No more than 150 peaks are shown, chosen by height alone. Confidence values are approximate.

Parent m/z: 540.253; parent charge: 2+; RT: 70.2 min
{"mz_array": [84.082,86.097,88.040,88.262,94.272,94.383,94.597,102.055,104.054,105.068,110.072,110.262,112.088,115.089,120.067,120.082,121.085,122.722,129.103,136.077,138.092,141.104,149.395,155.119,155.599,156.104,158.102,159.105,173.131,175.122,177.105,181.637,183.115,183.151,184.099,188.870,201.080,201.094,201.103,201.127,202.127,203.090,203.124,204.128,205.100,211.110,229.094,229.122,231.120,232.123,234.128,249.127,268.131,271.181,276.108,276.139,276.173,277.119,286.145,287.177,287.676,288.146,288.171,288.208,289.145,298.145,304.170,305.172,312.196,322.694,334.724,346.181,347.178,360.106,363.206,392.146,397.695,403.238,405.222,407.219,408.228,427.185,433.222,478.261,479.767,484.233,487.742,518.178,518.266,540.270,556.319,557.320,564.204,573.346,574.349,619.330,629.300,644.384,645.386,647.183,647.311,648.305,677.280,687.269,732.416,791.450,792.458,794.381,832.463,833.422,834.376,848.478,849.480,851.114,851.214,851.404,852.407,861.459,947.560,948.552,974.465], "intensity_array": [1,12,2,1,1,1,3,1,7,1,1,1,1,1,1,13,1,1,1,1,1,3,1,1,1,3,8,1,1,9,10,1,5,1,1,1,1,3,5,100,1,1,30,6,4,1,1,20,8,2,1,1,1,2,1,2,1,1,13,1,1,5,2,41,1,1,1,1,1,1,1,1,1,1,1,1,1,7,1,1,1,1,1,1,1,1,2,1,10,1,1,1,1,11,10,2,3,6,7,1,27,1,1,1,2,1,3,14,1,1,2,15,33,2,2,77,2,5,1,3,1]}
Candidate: DLGFEDDIR (99%)
Backbone bonds with an ion: 7 of 8; Observed mass: 1078.491 Da; Termini: one end was not made by the enzyme; Order not shown by the fragments: D1-L2
Ions assigned: {"175.12": "y1 +R", "288.21": "y2 +I", "403.24": "y3 +D", "518.27": "y4 +D", "647.31": "y5 +E", "794.38": "y6 +F", "397.70": "y6++", "851.40": "y7 +G", "229.12": "b2 +DL", "286.15": "b3 +G", "271.18": "y2-NH3", "629.30": "y5-H2O", "834.38": "y7-NH3", "211.11": "b2-H2O", "268.13": "b3-H2O", "88.04": "a1", "201.13": "a2", "177.11": "int. GF-CO", "205.10": "int. GF", "86.10": "immonium L/I", "102.06": "immonium E", "112.09": "immonium R-NH3", "120.08": "immonium F", "121.09": "immonium F M+1", "202.13": "a2 M+1", "852.41": "y7 M+1"}

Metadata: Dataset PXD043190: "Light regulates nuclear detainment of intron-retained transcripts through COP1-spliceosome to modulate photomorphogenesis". The sample material stems from Arabidopsis thaliana. Experimental condition: genotype: DCS2 overexpression (YFP tag); treatment: immunoprecipitation bait DCS2 (YFP tag). Cleavage enzyme: trypsin. Instrument: Orbitrap Fusion; fragmentation: HCD.